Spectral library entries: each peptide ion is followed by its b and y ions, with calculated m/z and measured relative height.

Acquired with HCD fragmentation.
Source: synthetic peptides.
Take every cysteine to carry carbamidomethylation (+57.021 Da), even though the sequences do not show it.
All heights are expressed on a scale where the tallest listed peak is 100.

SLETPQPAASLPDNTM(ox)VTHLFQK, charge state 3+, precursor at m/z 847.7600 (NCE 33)
[
147.113 = 35% (y(1))
201.123 = 93% (b(2))
275.171 = 12% (y(2))
330.166 = 52% (b(3))
422.240 = 53% (y(3))
431.214 = 24% (b(4))
535.324 = 8% (y(4))
672.383 = 14% (y(5))
723.856 = 47% (y(12)(2+))
753.378 = 41% (b(7))
773.430 = 18% (y(6))
780.398 = 11% (y(13)(2+))
824.415 = 11% (b(8))
872.499 = 14% (y(7))
895.452 = 7% (b(9))
943.477 = 48% (y(17)(2+))
1019.534 = 11% (y(8))
1056.033 = 9% (y(19)(2+))
1120.582 = 15% (y(9))
1192.621 = 9% (b(12))
1234.625 = 14% (y(10))
1446.705 = 100% (y(12))
]

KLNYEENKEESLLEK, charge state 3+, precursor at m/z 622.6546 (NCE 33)
[
147.113 = 100% (y(1))
242.186 = 15% (b(2))
276.155 = 56% (y(2))
356.229 = 16% (b(3))
389.239 = 41% (y(3))
502.324 = 10% (y(4))
519.293 = 13% (b(4))
545.293 = 15% (y(9)(2+))
574.783 = 8% (b(9)(2+))
589.356 = 35% (y(5))
648.335 = 10% (b(5))
674.336 = 8% (y(11)(2+))
718.398 = 60% (y(6))
739.362 = 18% (b(12)(2+))
755.867 = 14% (y(12)(2+))
777.378 = 28% (b(6))
812.889 = 45% (y(13)(2+))
847.441 = 79% (y(7))
860.425 = 10% (b(14)(2+))
869.431 = 43% (y(14)(2+))
891.421 = 21% (b(7))
975.536 = 16% (y(8))
1089.579 = 17% (y(9))
1218.621 = 13% (y(10))
1277.601 = 7% (b(10))
]

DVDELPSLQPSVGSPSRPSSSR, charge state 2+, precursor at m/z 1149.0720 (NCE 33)
[
175.119 = 24% (y(1))
215.103 = 12% (b(2))
330.130 = 17% (b(3))
459.172 = 28% (b(4))
533.268 = 22% (y(5))
572.256 = 10% (b(5))
650.834 = 18% (y(13)(2+))
714.863 = 5% (y(14)(2+))
771.405 = 6% (y(15)(2+))
863.448 = 42% (y(17)(2+))
873.454 = 4% (y(8))
919.990 = 40% (y(18)(2+))
960.486 = 4% (y(9))
984.511 = 100% (y(19)(2+))
1017.507 = 4% (y(10))
1042.024 = 6% (y(20)(2+))
1091.559 = 53% (y(21)(2+))
1300.660 = 11% (y(13))
1725.888 = 4% (y(17))
]